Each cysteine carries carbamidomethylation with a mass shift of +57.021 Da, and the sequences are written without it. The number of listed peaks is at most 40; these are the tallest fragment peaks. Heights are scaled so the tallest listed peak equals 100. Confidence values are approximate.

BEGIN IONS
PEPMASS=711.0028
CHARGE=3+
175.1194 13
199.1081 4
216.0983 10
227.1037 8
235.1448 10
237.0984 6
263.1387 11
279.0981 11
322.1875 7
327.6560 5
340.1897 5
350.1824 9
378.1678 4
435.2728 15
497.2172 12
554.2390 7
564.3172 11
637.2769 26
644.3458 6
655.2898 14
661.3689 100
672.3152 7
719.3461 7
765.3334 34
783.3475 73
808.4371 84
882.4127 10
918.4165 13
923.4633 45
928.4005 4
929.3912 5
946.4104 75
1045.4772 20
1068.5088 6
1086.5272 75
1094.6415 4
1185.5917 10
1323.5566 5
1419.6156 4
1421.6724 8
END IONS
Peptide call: (+27.99)-AHLM(+15.99)GTQYVYDFPELFR [probable]
Modifications: formylation on the N-terminus and oxidation on M4
Molecular formula: C99H139N23O28S
Calculated mass: 2129.9881 Da
Mass error: -0.7 ppm
Share of listed intensity explained: 94%
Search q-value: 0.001
Source protein: Biotin carboxylase (SMACR_09567, A0A8S8ZG96)
Residues: 1521-1537
Species: Sordaria macrospora
Precursor neutral mass: 2129.987 Da
What each peak is: 175.1194 = y1; 199.1081 = internal-PE-CO; 227.1037 = internal-PE; 235.1448 = internal-YV-CO; 237.0984 = b2; 263.1387 = internal-YV; 279.0981 = internal-YD; 322.1875 = y2; 340.1897 = internal-PEL; 350.1824 = b3; 378.1678 = internal-VYD; 435.2728 = y3; 497.2172 = b4; 554.2390 = b5; 564.3172 = y4; 637.2769 = b6-H2O; 644.3458 = y5-NH3; 655.2898 = b6; 661.3689 = y5; 719.3461 = b7-CH4SO; 765.3334 = b7-H2O; 783.3475 = b7; 808.4371 = y6; 882.4127 = y14-H2O(2+); 918.4165 = a8; 923.4633 = y7; 928.4005 = b8-H2O; 929.3912 = b8-NH3; 946.4104 = b8; 1045.4772 = b9; 1068.5088 = y8-H2O; 1086.5272 = y8; 1185.5917 = y9

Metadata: The sample originates from Sordaria macrospora. Experimental condition: material: mycelium; medium: Sordaria Westergaard's medium with 50 nM biotin and 40 mg/L arginine; time: 4 days growth; treatment: biotin boost 10 µM, 30 min; extract: biotin affinity purification (Strep-Tactin). Digestion protease: trypsin. The instrument used was Q Exactive HF. Charge deconvolution was applied to those fragments whose charge was readable.